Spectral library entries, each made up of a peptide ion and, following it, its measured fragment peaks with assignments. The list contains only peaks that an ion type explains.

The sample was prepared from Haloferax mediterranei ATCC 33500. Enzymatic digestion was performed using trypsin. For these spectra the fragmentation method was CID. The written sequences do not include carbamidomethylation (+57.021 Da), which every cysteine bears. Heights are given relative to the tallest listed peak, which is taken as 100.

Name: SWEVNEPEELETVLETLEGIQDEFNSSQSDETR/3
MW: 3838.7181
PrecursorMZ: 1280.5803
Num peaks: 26
72.078 21 imm V
86.095 55 imm L/I
101.072 27 imm Q
175.117 16 y1+
246.121 26 a2+
274.117 45 b2+
276.164 46 y2+
341.142 28 int NEP
403.159 100 b3+
405.205 29 y3+
502.228 32 b4+
520.236 45 y4+
607.270 29 y5+
728.290 23 b6-NH3+
735.323 29 y6+
745.306 83 b6+
763.319 16 y13-NH3++
822.369 26 y7+
909.408 21 y8+
912.890 18 y16-NH3++
1023.434 49 y9+
1092.979 25 y19++
1170.497 22 y10+
1213.525 21 b10+
1414.557 20 y12+
1542.630 26 y13+
ID confidence: 0.99

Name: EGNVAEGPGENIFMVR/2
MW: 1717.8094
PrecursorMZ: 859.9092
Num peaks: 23
175.118 56 y1+
201.088 55 int AE
283.107 34 b3-H2O+
301.114 82 b3+
342.178 35 int GNVA
382.172 100 b4-H2O+
400.186 56 b4+
405.221 47 y3+
453.206 26 b5-H2O+
454.193 93 b5-NH3+
471.219 71 b5+
583.238 59 b6-NH3+
600.266 100 b6+
624.795 53 y11++
640.253 71 b7-NH3+
657.288 20 b7+
660.319 78 y12++
908.470 22 y7+
1062.546 79 y9+
1119.559 71 y10+
1248.607 38 y11+
1301.619 34 y12-H2O+
1319.635 33 y12+
ID confidence: 0.99

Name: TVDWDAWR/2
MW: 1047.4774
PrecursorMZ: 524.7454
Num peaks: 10
72.079 5 imm V
159.092 5 imm W
173.127 100 a2+
201.122 30 b2+
215.100 3 int VD
298.137 2 b3-H2O+
316.153 7 b3+
432.233 9 y3+
733.336 9 y5+
848.364 34 y6+
ID confidence: 0.95

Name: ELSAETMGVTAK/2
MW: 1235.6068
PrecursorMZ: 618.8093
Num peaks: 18
60.045 28 imm S
72.079 16 imm V
86.095 11 imm L/I
102.056 19 a1+
215.137 100 a2+
225.119 17 b2-H2O+
243.130 41 b2+
288.114 10 int SAE
312.152 19 b3-H2O+
319.192 29 y3+
383.184 15 b4-H2O+
475.280 42 y5+
512.233 19 b5-H2O+
606.329 20 y6+
707.370 47 y7+
836.420 24 y8+
907.449 27 y9+
994.491 38 y10+
ID confidence: 0.99